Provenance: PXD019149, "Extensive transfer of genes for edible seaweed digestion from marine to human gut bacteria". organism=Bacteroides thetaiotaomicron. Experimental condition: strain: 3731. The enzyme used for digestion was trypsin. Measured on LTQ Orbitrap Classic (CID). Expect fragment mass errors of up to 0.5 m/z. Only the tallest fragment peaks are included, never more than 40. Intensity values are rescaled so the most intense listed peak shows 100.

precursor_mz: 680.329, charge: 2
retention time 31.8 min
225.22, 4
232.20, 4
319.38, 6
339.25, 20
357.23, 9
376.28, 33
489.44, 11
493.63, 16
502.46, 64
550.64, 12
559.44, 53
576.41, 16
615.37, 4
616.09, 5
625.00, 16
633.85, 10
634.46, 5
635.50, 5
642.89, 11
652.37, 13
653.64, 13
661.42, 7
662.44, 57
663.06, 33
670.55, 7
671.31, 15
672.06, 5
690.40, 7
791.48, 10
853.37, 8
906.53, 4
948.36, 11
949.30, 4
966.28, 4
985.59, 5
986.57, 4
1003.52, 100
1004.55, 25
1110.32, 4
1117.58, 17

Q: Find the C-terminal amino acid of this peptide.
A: G, that is, glycine.

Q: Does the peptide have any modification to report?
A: No, there is none to report.

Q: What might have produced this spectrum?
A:
- ELNPDTNSLGSRG - very high, 99%

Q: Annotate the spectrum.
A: 232.20 is y2 +RG, 319.38 is y3 +S, 376.28 is y4 +G, 489.44 is y5 +L, 576.41 is y6 +S, 690.40 is y7 +N, 791.48 is y8 +T, 906.53 is y9 +D, 1003.52 is y10 +P, 502.46 is y10^2+, 1117.58 is y11 +N, 559.44 is y11^2+, 616.09 is y12^2+ +L, 357.23 is b3 +ELN, 670.55 is b6 +PDT, 642.89 is b12^2+, 985.59 is y10-18, 225.22 is b2-18, 339.25 is b3-18, 652.37 is b6-18, 853.37 is b8-18, 671.31 is p-18^2+, 1004.55 is y10 iso1

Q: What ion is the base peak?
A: m/z: 1003.52 | Ion: y10 | Description: the last 10 residues (PDTNSLGSRG), charge 1+

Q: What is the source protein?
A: Uncharacterized protein (DW011_05545, A0A0P0ES49), residues 52 to 64 (shared; other genes: 2).

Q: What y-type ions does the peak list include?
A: y2, y3, y4, y5, y6, y7, y8, y9, y10, y11 and y12.

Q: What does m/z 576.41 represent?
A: mz=576.41; ion=y6; description=the last 6 residues (SLGSRG), charge 1+